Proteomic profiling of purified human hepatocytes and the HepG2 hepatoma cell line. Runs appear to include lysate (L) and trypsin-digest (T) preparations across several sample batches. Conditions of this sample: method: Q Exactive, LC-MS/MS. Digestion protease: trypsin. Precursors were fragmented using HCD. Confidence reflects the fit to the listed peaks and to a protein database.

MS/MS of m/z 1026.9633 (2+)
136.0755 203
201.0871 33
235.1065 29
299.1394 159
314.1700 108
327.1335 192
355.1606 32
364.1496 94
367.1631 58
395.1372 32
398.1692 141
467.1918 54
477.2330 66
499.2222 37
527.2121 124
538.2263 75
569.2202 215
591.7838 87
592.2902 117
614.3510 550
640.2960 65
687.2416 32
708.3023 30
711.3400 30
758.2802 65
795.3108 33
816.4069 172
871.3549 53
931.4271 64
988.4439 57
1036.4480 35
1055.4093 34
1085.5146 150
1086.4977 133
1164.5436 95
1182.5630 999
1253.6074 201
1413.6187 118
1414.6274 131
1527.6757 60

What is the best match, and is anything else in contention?
YYAELC[Carbamidomethyl]APPGN[Deamidated]SDPEQLK (confident, 99%)

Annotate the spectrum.
imm(Y) 136.0755; internal AE 201.0871; internal YA 235.1065; a2 299.1394; internal AEL 314.1700; b2 327.1335; internal PEQ 355.1606; internal YAE 364.1496; internal PPGN[Deamidated] 367.1631; b3 398.1692; internal YAEL 477.2330; b4 527.2121; internal PPGN[Deamidated]SD 569.2202; y11²⁺ 591.7838; y11²⁺ iso1 592.2902; y5 614.3510; b5 640.2960; y7 816.4069; b7 871.3549; y8 931.4271; y9 988.4439; y10 1085.5146; y11-H2O 1164.5436; y11 1182.5630; y12 1253.6074; y13 1413.6187; y13 iso1 1414.6274

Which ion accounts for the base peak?
m/z 1182.5630 is labelled y11, which refers to the last 11 residues (PPGNSDPEQLK), charge 1+.

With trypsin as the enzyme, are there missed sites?
None were missed.

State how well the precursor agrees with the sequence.
Error in ppm: -1.3 (calculated m/z 1026.9646).

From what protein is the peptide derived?
Phosphopentomutase (PGM2, Q96G03), residues 568 to 585.